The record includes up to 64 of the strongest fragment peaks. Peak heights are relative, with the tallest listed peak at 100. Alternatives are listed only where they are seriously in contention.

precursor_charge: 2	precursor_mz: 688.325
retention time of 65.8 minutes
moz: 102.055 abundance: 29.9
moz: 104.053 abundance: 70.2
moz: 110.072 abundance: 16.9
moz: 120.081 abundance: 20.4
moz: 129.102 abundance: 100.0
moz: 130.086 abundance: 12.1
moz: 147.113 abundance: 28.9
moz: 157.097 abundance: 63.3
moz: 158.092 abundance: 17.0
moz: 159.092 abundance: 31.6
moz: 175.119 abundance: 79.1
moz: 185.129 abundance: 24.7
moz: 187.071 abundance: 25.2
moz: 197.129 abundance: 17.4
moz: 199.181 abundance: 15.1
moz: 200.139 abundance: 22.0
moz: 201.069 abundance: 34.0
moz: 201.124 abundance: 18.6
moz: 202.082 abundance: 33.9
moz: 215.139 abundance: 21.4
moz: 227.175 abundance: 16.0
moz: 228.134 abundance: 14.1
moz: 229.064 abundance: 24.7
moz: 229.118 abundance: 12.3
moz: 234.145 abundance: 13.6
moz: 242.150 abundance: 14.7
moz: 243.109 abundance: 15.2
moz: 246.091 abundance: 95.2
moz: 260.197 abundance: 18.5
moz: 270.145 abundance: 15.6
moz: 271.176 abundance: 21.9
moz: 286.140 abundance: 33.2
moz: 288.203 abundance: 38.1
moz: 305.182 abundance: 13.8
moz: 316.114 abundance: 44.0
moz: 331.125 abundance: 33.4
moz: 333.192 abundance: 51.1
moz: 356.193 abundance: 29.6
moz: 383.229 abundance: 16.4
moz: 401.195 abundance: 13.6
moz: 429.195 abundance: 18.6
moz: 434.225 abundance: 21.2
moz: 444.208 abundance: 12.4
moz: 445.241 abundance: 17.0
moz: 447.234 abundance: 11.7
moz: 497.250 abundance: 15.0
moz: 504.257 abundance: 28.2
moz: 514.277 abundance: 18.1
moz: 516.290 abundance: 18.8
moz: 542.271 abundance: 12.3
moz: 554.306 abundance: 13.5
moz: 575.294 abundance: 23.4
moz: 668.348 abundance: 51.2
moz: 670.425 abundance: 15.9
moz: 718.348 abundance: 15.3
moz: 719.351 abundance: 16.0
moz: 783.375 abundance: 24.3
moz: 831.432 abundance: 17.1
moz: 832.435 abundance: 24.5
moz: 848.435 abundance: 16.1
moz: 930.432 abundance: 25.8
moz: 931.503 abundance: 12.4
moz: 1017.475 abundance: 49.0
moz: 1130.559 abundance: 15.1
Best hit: MNLSFDNHELR (99%)
Mods: none | Calculated monoisotopic mass: 1374.6350 Da | Explained intensity: 33% | Bond coverage: 7 of 10 | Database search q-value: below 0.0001 | Residues the ladder does not order: M1-N2, S4-F5, H8-E9
Fragment assignments: [(175.119, "y1+"), (288.203, "y2+"), (554.306, "y4+"), (668.348, "y5+"), (783.375, "y6+"), (1017.475, "y8+"), (1130.559, "y9+"), (246.091, "b2+"), (158.092, "y1-NH3+"), (271.176, "y2-NH3+"), (229.064, "b2-NH3+"), (102.055, "imm(E)"), (104.053, "imm(M)"), (110.072, "imm(H)"), (120.081, "imm(F)")]
Another precursor seems to contribute: GVEIQSDLVEASK (2+), giving y1+ 147.113, b2+ 157.097, y2+ 234.145, b3+ 286.140, y3+ 305.182, y4+ 434.225, y8+ 848.435

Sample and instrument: Source organism: Staphylococcus aureus. Experimental condition: strain: SA191REV (sequence type 239); material: cells; medium: LB. The protease used was trypsin. Which instrument? Q Exactive HF.